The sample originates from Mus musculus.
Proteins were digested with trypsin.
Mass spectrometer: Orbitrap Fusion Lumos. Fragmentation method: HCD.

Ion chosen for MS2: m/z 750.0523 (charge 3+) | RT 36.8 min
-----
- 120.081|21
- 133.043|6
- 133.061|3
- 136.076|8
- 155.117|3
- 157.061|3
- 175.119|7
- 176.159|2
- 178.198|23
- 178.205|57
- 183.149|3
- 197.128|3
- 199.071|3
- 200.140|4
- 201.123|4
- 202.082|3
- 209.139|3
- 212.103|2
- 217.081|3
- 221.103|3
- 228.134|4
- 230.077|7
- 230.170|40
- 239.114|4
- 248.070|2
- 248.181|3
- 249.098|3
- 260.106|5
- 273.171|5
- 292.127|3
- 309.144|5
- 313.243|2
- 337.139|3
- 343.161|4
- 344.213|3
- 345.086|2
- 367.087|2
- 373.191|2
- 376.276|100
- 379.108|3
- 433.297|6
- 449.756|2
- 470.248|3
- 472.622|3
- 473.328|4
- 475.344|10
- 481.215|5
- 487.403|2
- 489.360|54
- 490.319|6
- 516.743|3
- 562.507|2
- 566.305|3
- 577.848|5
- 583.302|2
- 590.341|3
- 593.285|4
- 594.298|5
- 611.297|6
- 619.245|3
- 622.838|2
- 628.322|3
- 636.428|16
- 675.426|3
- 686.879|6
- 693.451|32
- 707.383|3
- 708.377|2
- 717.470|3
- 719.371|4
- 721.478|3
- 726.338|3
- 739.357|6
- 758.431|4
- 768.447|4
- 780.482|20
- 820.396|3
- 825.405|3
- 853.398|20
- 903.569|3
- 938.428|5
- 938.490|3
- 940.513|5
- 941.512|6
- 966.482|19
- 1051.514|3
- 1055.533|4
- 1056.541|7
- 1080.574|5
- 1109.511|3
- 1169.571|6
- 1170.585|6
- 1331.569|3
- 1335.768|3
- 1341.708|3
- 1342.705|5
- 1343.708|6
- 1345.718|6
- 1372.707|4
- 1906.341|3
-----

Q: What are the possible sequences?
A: GAMITHQNIINDC[Carbamidomethyl]SGFIK[TMT6plex] (99%)

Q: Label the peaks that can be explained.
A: 120.081 is immonium F; 133.043 is immonium C(cam); 200.140 is internal NI-CO; 202.082 is internal ND-CO; 221.103 is internal TH-H2O; 228.134 is internal NI; 230.077 is internal ND; 230.170 is tag ion; 239.114 is internal TH; 248.070 is internal C[Carbamidomethyl]S; 260.106 is b3; 292.127 is internal SGF; 343.161 is internal IND; 373.191 is b4; 376.276 is y1; 481.215 is internal THQN; 489.360 is y2; 583.302 is a6; 593.285 is b6-H2O; 611.297 is b6; 636.428 is y3; 693.451 is y4; 739.357 is b7; 780.482 is y5; 825.405 is a8; 853.398 is b8; 938.490 is y14 2+; 940.513 is y6; 941.512 is y6 isotope; 966.482 is b9; 1055.533 is y7; 1169.571 is y8; 1170.585 is y8 isotope